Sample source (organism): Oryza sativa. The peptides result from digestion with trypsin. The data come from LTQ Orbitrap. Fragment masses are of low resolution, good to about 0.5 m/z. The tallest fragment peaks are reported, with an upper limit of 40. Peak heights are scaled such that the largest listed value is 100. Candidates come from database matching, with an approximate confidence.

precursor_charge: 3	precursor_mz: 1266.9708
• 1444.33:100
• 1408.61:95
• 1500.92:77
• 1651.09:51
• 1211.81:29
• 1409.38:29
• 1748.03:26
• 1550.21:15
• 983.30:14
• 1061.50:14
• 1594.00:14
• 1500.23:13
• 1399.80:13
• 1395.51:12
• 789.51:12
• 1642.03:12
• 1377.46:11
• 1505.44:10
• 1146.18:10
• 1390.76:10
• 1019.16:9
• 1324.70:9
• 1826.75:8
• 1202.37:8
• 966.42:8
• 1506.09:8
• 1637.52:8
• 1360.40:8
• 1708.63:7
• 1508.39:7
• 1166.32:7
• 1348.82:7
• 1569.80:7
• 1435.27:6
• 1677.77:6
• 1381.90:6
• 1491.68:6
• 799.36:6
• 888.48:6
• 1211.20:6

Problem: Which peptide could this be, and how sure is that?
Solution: AVDNVNSVIAPALIGKDPTSQAELDNFMVQQLDGTK
Assignment confidence: 99%

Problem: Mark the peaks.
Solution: 1444.33 (y27 2+) | 1408.61 (y26 2+) | 1500.92 (y28 2+) | 1651.09 (y31 2+) | 1211.81 (y22 2+) | 1748.03 (b33 2+) | 1550.21 (y29 2+) | 983.30 (b10) | 1061.50 (y19 2+) | 1594.00 (y30 2+) | 1399.80 (y26-H2O 2+) | 1395.51 (y12) | 1377.46 (b14 or y12-H2O) | 1505.44 (b29 2+) | 1146.18 (b23 2+) | 1390.76 (b27 2+) | 1019.16 (y9) | 1324.70 (y24 2+) | 1826.75 (b35 2+) | 1202.37 (b24 2+ or y22-H2O 2+) | 966.42 (b10-NH3) | 1637.52 (y14) | 1708.63 (y15) | 1508.39 (y13) | 1166.32 (y10) | 1569.80 (b30 2+) | 1435.27 (y27-H2O 2+) | 1677.77 (b17) | 799.36 (b8)